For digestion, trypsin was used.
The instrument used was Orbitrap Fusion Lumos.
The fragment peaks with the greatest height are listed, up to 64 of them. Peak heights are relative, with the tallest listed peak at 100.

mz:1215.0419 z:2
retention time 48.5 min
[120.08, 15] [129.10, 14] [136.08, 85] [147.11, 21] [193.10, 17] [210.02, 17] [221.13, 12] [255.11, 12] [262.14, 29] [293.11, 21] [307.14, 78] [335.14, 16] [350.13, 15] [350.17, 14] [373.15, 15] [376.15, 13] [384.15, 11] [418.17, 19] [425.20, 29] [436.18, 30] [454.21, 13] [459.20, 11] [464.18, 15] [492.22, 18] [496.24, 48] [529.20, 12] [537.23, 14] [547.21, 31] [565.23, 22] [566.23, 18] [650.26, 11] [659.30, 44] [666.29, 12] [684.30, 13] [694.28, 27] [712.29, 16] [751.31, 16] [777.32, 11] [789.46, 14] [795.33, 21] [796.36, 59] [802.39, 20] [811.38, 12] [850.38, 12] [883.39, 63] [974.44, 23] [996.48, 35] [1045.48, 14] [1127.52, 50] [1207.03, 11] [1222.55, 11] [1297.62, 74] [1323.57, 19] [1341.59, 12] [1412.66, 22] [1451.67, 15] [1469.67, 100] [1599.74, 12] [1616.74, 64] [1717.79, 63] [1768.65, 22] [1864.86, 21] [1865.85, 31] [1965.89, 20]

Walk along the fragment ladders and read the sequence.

Taking the precursor at m/z 1215.0419 with its charge of 2+, we get a neutral mass of 2428.069 Da.

y ladder, starting at 19.018 for water plus a proton, read from the C-terminus:
y1 147.11: +128.09 = K
y2 262.14: +115.03 = D
y3 425.20: +163.06 = Y
y4 496.24: +71.04 = A
y5 659.30: +163.06 = Y
y6 796.36: +137.06 = H
y7 883.39: +87.03 = S
y8 996.48: +113.09 = L/I
y9 1127.52: +131.04 = M
y11 1297.62: +170.10 = a gap, perhaps A + V, or G + L/I
y12 1412.66: +115.04 = D
y13 1469.67: +57.01 = G
y14 1616.74: +147.07 = F
y15 1717.79: +101.05 = T
y16 1864.86: +147.07 = F
y17 1965.89: +101.03 = T
Gap from the last y ion to MH+: 463.19 = a gap, left open

b series from the N-terminal end, starting value H+ (1.007):
b? 335.14: +334.13 = a gap, left open
b? 464.18: +129.04 = E
b? 712.29: +248.11 = a gap, perhaps F + T

Reading, N- to C-terminus: <334.13>ETFTFGD<170.10>MLSHYAYDK (unresolved stretches are given as masses). Mass does not tell L from I, so L stands for either.

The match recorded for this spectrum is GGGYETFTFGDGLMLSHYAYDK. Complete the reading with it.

Gap 334.13 -> GGGY (334.128)
Gap 170.10 -> GL (170.106)
The whole peptide comes to 2428.068 Da, against 2428.069 measured.

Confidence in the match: firm
Labelled peaks:
  120.08 immonium F
  129.10 y1-H2O+
  136.08 immonium Y
  147.11 y1+
  262.14 y2+
  293.11 int(YE)
  307.14 a4+
  335.14 b4+
  350.13 int(GYE)
  350.17 int(TFT)
  425.20 y3+
  436.18 a5+
  459.20 int(SHYA)
  464.18 b5+
  496.24 y4+
  547.21 b6-H2O+
  659.30 y5+
  684.30 a7+
  694.28 b7-H2O+
  712.29 b7+
  795.33 b8-H2O+
  796.36 y6+
  883.39 y7+
  996.48 y8+
  1127.52 y9+
  1297.62 y11+
  1412.66 y12+
  1451.67 y13-H2O+
  1469.67 y13+
  1616.74 y14+
  1717.79 y15+
  1864.86 y16+
  1865.85 y16+ isotope
  1965.89 y17+